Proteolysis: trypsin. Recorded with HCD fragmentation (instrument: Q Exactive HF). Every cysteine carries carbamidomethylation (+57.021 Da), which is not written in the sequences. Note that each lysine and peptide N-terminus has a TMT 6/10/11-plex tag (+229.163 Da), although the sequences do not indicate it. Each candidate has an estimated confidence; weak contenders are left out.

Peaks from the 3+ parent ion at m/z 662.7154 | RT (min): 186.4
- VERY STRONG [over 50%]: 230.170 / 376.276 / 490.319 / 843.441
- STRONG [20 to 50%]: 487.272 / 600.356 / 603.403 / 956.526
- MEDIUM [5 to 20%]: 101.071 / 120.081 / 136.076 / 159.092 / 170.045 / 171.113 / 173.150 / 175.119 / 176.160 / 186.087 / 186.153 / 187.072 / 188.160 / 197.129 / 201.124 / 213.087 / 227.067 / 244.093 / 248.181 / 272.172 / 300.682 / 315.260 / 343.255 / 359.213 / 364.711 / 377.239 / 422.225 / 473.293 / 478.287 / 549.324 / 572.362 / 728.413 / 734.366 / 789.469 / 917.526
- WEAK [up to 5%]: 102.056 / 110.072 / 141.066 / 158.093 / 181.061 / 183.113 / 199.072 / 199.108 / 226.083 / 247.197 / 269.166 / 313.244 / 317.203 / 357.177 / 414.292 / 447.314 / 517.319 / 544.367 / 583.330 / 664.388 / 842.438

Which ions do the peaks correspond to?
376.28 → y1
490.32 → y2
603.40 → y3
789.47 → y5
917.53 → y7
359.21 → b1
487.27 → b2
600.36 → b3
728.41 → b4
843.44 → b5
956.53 → b6
473.29 → y2-NH3
583.33 → b3-NH3
171.11 → internal-LG
186.09 → internal-GAG
187.07 → internal-GE
244.09 → internal-QD
357.18 → internal-LQD
101.07 → imm. Q
102.06 → imm. E
230.17 → intact tag

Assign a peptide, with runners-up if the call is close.
EQLQDLLGAGEINK, probability 99%

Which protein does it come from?
Uncharacterized protein (EMIHUDRAFT_198889, R1B6N4), residues 108 to 121.

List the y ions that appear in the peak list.
y1, y2, y3, y5 and y7.

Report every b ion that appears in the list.
b1, b2, b3, b4, b5 and b6.